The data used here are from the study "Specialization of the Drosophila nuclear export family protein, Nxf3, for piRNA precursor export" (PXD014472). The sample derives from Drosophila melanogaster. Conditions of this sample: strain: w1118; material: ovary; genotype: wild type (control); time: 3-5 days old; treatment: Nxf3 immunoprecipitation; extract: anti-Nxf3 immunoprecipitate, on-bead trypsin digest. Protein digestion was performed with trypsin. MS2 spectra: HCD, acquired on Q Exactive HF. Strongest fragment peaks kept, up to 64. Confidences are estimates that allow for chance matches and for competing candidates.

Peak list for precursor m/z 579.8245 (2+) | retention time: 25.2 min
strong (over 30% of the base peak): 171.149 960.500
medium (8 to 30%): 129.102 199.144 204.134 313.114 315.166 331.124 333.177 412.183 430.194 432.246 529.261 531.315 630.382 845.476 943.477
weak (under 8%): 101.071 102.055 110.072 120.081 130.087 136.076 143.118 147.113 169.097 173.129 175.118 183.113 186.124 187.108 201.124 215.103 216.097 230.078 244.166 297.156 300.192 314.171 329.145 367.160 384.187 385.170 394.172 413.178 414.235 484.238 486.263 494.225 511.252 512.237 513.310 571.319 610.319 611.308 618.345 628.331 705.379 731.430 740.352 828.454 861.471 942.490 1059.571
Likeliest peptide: VVDNTVVVEGK, probability 99%
Elemental formula: C50H87N13O18
Monoisotopic mass: 1157.6292 Da
Mass error: +4.5 ppm
Explained intensity: 84%
Backbone bonds with an ion: 10 of 10
Organism: Drosophila melanogaster
Observed mass: 1157.634 Da
Order not shown by the fragments: none
Fragment assignments: 102.06 is imm. E, 129.10 is y1-H2O, 130.09 is y1-NH3, 147.11 is y1, 171.15 is a2, 173.13 is internal-TV-CO, 183.11 is internal-TV-H2O, 186.12 is y2-H2O, 187.11 is y2-NH3, 199.14 is b2, 201.12 is internal-TV, 204.13 is y2, 215.10 is internal-VD, 216.10 is internal-NT, 230.08 is internal-DN, 300.19 is internal-TVV, 313.11 is internal-DNT-H2O, 314.17 is b3, 315.17 is y3-H2O, 329.15 is internal-VDN, 331.12 is internal-DNT, 333.18 is y3, 414.24 is y4-H2O, 430.19 is internal-VDNT, 432.25 is y4, 511.25 is b5-H2O, 512.24 is b5-NH3, 529.26 is b5, 531.32 is y5, 610.32 is b6-H2O, 611.31 is b6-NH3, 628.33 is b6, 630.38 is y6, 731.43 is y7, 828.45 is y8-NH3, 845.48 is y8, 942.49 is y9-H2O, 943.48 is y9-NH3, 960.50 is y9, 1059.57 is y10